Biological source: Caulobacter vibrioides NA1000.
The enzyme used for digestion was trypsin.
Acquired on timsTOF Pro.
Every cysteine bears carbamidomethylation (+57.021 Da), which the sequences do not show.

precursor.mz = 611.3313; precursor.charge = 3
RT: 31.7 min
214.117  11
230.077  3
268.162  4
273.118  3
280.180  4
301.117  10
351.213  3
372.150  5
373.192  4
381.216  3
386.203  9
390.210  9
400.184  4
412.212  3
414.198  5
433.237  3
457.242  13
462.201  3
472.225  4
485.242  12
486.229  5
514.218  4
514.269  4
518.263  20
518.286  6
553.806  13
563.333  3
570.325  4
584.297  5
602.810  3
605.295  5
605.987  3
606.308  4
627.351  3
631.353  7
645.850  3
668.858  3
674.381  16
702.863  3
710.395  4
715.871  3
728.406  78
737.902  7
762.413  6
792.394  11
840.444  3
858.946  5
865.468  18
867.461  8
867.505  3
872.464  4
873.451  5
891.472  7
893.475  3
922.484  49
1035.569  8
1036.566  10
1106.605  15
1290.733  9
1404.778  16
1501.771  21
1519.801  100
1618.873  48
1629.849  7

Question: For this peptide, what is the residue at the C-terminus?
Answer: Residue: arginine (R).

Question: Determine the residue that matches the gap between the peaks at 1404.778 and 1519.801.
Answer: The gap equals 115.023 and corresponds to asparagine (N) with deamidation, which has a residue mass of 115.027.

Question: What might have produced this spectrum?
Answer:
  VNVN[+0.9840]GGAIAIGHPIGASGAR: 0.95

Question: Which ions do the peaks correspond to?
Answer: 390.210: y4, 518.263: y6, 631.353: y7, 728.406: y8, 865.468: y9, 433.237: y9²⁺, 922.484: y10, 1035.569: y11, 518.286: y11²⁺, 1106.605: y12, 553.806: y12²⁺, 1290.733: y14, 674.381: y15²⁺, 1404.778: y16, 1519.801: y17, 1618.873: y18, 214.117: b2, 485.242: b5, 710.395: y8-H2O, 1501.771: y17-H2O, 893.475: b10-NH3, 457.242: a5, 230.077: N[+0.9840]GG internal, 273.118: GASG internal, 301.117: N[+0.9840]GGA internal, 1036.566: y11 iso1